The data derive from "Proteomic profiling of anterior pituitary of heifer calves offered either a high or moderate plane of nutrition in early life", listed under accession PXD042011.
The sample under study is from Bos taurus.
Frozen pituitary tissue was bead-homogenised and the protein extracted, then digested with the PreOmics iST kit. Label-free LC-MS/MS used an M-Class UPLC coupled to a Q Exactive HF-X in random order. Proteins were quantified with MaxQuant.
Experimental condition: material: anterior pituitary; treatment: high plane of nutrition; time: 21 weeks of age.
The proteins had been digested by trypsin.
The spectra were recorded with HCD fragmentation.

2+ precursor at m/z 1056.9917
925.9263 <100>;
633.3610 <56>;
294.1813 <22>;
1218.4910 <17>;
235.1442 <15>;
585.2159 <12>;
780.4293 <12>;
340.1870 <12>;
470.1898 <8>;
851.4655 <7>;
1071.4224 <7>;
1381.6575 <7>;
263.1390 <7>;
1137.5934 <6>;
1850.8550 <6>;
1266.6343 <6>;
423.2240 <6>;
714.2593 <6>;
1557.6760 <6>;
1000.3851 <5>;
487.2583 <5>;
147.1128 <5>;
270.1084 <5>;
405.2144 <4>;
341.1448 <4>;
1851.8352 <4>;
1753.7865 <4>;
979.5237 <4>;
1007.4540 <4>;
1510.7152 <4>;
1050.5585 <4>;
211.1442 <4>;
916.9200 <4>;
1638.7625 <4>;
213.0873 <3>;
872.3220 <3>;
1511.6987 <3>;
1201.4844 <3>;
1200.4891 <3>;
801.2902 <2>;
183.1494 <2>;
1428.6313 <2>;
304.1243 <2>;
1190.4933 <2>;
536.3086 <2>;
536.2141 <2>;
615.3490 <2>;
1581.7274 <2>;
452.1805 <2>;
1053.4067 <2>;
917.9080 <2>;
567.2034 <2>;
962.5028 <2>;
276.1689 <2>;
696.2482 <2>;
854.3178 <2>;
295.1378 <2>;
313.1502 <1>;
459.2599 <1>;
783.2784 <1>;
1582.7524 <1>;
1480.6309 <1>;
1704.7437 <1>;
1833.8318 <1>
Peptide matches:
1) VYPN(+0.98)GAEDESAQAFPLEFK, probability 0.98
Modifications: deamidation on N4
Elemental formula: C96H137N21O33
Mass error: +0.0 ppm
Explained intensity: 80%
Backbone bonds with an ion: 17 of 18
Measured neutral mass: 2111.969 Da
Order not fixed by the main ion series: G5-A6
Ions assigned:
| m/z | ion |
|---|---|
| 147.1128 | y1 |
| 183.1494 | internal-PL-CO |
| 211.1442 | internal-PL |
| 213.0873 | internal-PN(+0.98) |
| 235.1442 | a2 |
| 263.1390 | b2 |
| 270.1084 | internal-PN(+0.98)G |
| 276.1689 | y2-H2O |
| 294.1813 | y2 |
| 340.1870 | internal-PLE |
| 341.1448 | internal-PN(+0.98)GA |
| 405.2144 | y3-H2O |
| 423.2240 | y3 |
| 470.1898 | internal-PN(+0.98)GAE |
| 487.2583 | internal-FPLE |
| 536.3086 | y4 |
| 585.2159 | internal-PN(+0.98)GAED |
| 615.3490 | y5-H2O |
| 633.3610 | y5 |
| 780.4293 | y6 |
| 851.4655 | y7 |
| 916.9200 | y17-H2O++ |
| 925.9263 | y17++ |
| 962.5028 | y8-NH3 |
| 979.5237 | y8 |
| 1007.4540 | y18++ |
| 1050.5585 | y9 |
| 1137.5934 | y10 |
| 1266.6343 | y11 |
| 1381.6575 | y12 |
| 1480.6309 | b14 |
| 1510.7152 | y13 |
| 1638.7625 | y15 |
| 1753.7865 | y16 |
| 1833.8318 | y17-NH3 |
| 1850.8550 | y17 |